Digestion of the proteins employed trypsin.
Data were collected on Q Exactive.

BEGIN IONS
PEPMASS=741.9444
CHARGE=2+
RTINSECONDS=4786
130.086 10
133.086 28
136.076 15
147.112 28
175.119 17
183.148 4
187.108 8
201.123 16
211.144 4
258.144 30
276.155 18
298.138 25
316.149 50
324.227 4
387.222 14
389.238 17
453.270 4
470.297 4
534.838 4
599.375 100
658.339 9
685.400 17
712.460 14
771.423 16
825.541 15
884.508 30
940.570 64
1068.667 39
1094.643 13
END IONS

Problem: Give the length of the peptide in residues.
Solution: A total of 13 residues.

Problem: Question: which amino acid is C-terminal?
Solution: Lysine (K).

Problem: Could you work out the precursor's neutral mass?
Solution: Neutral mass = 2 × (m/z − 1.00728) = 1481.874 Da.

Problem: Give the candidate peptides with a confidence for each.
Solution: ISN[Deamidated]VKDLLPLLEK
Estimated confidence: confident

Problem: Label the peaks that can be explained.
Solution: y1-NH3 130.09, y1 147.11, internal LP-CO 183.15, b2 201.12, internal LP 211.14, y2-H2O 258.14, y2 276.16, b3-H2O 298.14, b3 316.15, internal LLP 324.23, y3 389.24, internal PLLE 453.27, internal KDLL 470.30, y9^2 534.84, y5 599.38, b6 658.34, y12^2 685.40, y6 712.46, b7 771.42, y7 825.54, b8 884.51, y8 940.57, y9 1068.67, b10 1094.64

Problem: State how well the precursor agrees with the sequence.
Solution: The calculated m/z equals 741.9425; accordingly, the error equals +2.5 ppm.

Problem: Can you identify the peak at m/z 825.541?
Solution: The signal at m/z 825.541 is annotated y7: the last 7 residues (LLPLLEK), charge 1+.

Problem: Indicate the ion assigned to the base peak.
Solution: The peak at m/z 599.375 comes from y5, that is, the last 5 residues (PLLEK), charge 1+.

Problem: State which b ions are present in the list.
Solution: b2, b3, b6, b7, b8 and b10.